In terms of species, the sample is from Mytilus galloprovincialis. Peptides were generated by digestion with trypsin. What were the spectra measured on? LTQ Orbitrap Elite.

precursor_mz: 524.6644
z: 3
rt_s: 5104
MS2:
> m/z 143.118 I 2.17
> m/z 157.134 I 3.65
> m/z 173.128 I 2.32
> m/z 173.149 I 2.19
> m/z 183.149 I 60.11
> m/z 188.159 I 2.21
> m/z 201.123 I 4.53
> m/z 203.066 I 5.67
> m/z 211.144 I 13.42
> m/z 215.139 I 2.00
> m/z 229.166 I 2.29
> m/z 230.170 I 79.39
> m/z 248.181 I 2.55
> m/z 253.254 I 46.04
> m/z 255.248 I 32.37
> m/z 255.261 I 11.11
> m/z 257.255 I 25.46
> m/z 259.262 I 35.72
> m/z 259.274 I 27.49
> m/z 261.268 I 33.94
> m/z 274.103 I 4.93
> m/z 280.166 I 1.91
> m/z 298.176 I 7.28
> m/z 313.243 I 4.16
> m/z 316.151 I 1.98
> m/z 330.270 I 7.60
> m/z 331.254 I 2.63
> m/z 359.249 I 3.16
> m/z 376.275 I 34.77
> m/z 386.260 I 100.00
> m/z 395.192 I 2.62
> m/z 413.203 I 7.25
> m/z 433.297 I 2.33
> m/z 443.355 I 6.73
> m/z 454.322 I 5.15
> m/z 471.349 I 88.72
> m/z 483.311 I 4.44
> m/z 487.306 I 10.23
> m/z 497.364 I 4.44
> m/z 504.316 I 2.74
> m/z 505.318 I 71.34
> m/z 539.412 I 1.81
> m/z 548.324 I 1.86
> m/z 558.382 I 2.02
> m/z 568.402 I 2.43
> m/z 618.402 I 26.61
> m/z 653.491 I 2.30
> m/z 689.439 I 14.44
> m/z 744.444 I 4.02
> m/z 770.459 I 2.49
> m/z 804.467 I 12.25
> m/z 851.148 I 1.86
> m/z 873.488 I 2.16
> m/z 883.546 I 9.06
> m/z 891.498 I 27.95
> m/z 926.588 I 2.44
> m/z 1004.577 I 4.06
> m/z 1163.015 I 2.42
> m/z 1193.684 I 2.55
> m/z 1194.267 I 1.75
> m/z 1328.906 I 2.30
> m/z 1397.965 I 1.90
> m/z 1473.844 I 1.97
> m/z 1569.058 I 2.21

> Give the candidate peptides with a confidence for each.
LK[+229.1629]PISDAIEK[+229.1629]
Confidence: confident, 99%
Alternatives: -

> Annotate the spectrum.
{"b2": 471.349, "whole tag": 230.170, "y2": 505.318, "y1": 376.275, "y6": 891.498, "y3": 618.402, "y4": 689.439, "y5": 804.467, "y2-H2O": 487.306, "b6": 883.546, "internal-PIS": 298.176, "internal-PISD": 413.203, "a2": 443.355, "b2-NH3": 454.322, "internal-SDA": 274.103, "y7": 1004.577, "y1-NH3": 359.249, "b3": 568.402, "y6-H2O": 873.488, "internal-ISD": 316.151, "internal-PIS-H2O": 280.166}

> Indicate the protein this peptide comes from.
Uncharacterized protein (MGAL_10B032349, A0A8B6FAJ5), residues 151 to 160.